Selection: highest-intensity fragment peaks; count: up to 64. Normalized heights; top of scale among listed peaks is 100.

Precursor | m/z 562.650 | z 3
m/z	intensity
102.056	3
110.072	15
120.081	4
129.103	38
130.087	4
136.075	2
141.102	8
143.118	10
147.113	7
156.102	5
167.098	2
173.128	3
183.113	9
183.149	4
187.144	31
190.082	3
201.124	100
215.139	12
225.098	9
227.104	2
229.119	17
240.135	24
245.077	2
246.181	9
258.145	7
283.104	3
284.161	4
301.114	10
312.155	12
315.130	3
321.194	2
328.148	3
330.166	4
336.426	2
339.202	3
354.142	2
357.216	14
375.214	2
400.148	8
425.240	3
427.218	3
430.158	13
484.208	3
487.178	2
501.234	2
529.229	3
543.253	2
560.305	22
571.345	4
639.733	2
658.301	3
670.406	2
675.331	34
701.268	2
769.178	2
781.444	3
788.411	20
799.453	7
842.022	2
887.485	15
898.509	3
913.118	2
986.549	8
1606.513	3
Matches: {"DLTIEKVVIN[Deamidated]GQEVK": "99%"}
PTMs: deamidation on N10; Protein: Leukotriene A-4 hydrolase (LTA4H, P09960); Location: 59-73
Identified fragments:
* 102.056 = immonium E
* 129.103 = y1-H2O
* 130.087 = y1-NH3
* 147.113 = y1
* 187.144 = internal LT-CO
* 201.124 = a2
* 215.139 = internal LT
* 229.119 = b2
* 240.135 = internal EK-H2O
* 246.181 = y2
* 258.145 = internal EK
* 301.114 = internal N[Deamidated]GQ
* 312.155 = b3-H2O
* 315.130 = internal GQE
* 330.166 = b3
* 357.216 = y3-H2O
* 425.240 = b4-H2O
* 430.158 = internal N[Deamidated]GQE
* 560.305 = y5
* 658.301 = y6-NH3
* 675.331 = y6
* 781.444 = b7-H2O
* 788.411 = y7
* 799.453 = b7
* 887.485 = y8
* 986.549 = y9

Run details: The sample under study is from Homo sapiens. Conditions of this sample: material: peripheral blood mononuclear cells; treatment: untreated control; extract: cytoplasmic proteins; method: LC-MS/MS, Q Exactive. Digestion was done with trypsin. For these spectra the fragmentation method was HCD.